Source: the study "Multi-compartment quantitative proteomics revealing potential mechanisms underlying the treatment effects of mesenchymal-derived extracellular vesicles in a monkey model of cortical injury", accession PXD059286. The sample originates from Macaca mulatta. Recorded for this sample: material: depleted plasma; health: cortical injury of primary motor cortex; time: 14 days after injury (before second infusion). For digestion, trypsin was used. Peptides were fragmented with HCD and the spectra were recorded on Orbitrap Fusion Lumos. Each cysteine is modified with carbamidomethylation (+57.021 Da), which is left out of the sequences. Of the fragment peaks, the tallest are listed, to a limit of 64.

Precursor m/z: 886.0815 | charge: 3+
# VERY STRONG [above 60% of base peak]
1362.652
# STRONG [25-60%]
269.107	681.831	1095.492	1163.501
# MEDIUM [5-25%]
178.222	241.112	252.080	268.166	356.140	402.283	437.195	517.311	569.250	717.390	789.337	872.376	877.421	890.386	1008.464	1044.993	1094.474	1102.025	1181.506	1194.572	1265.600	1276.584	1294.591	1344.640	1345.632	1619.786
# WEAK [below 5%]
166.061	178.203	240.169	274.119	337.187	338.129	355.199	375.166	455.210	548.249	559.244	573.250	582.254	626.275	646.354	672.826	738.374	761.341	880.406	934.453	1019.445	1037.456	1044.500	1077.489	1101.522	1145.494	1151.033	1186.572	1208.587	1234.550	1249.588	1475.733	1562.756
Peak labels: y3 +RVK 402.283; y4 +D 517.311; y5 +E 646.354; y6 +A 717.390; y7 +C 877.421; y8 +M 1008.464; y9 +S 1095.492; y9²⁺ 548.249; y10 +L 1208.587; y11 +G 1265.600; y12 +P 1362.652; y12²⁺ 681.831; y13 +L 1475.733; y13²⁺ 738.374; y14 +S 1562.756; y15 +G 1619.786; y17²⁺ +TF 934.453; y19²⁺ +GY 1044.500; y20²⁺ +N 1101.522; y22²⁺ +SV 1194.572; b2 +MH 269.107; b3 +S 356.140; b4 +V 455.210; b5 +N 569.250; b6 +G 626.275; b7 +Y 789.337; b8 +T 890.386; b9 +F 1037.456; b10 +G 1094.474; b11 +S 1181.506; b12 +L 1294.591; y9-H2O 1077.489; y12-H2O 1344.640; y12-NH3 1345.632; y12-H2O²⁺ 672.826; b3-H2O 338.129; b4-H2O 437.195; b8-H2O 872.376; b9-H2O 1019.445; b11-H2O 1163.501; b11-H2O²⁺ 582.254; b12-H2O 1276.584; a2 241.112; a7 761.341; precursor-NH3³⁺ 880.406; int. LPG 268.166; int. GSLP 355.199; y19²⁺ M+1 1044.993
Ranked matches: {"MHSVNGYTFGSLPGLSMCAEDRVK": "99%"}
Chemical formula: C113H178N32O36S3; Precursor mass error: -0.6 ppm; Matched intensity: 89%; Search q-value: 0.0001; Measured neutral mass: 2655.223 Da; Residues the ladder does not order: M1-H2, R22-K24